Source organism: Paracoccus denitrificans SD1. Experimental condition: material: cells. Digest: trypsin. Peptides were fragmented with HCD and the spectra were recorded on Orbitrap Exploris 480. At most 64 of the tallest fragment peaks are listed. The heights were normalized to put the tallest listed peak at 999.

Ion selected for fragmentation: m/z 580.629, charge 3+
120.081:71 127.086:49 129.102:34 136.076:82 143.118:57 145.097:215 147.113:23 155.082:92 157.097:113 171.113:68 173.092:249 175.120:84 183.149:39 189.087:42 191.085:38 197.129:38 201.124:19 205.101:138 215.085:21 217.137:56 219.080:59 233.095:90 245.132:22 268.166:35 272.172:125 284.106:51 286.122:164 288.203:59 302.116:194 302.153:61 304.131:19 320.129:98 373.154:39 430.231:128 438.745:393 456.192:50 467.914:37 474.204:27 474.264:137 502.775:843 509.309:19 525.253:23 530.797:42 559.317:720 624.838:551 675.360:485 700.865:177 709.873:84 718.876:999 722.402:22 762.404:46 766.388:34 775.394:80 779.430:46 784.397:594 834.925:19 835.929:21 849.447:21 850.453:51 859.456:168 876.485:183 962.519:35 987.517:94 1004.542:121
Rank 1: ATMSTMLGAPGFFRPR (confidence 99%)
Modifications: none
Calculated mass: 1738.8647 Da
Intensity explained: 88%
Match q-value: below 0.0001
Protein match: Patatin (Pden_0721, A1AZY9)
Residues: 104-119
Species: Paracoccus denitrificans
Neutral mass: 1738.865 Da
Order not shown by the fragments: F12-R14
Peak labels: y1 = 175.120, y2 = 272.172, y5 = 722.402, y6 = 779.430, y7 = 876.485, y7++ = 438.745, y8++ = 474.264, y9 = 1004.542, y9++ = 502.775, y10++ = 559.317, y11++ = 624.838, y12++ = 675.360, y13++ = 718.876, y14++ = 784.397, y15++ = 834.925, b2 = 173.092, b3 = 304.131, y6-NH3 = 762.404, y7-NH3 = 859.456, y7-NH3++ = 430.231, y9-NH3 = 987.517, y13-H2O++ = 709.873, y14-H2O++ = 775.394, b2-H2O = 155.082, b3-H2O = 286.122, b4-H2O = 373.154, b5-H2O = 474.204, a2 = 145.097, int LG-CO = 143.118, int LG = 171.113, int ST = 189.087, int MS-CO = 191.085, int TM-CO = 205.101, int TM-H2O = 215.085, int ML-CO = 217.137, int MS = 219.080, int TM = 233.095, int ML = 245.132, int TMS-H2O = 302.116, int MLG = 302.153, int TMS = 320.129, imm. F = 120.081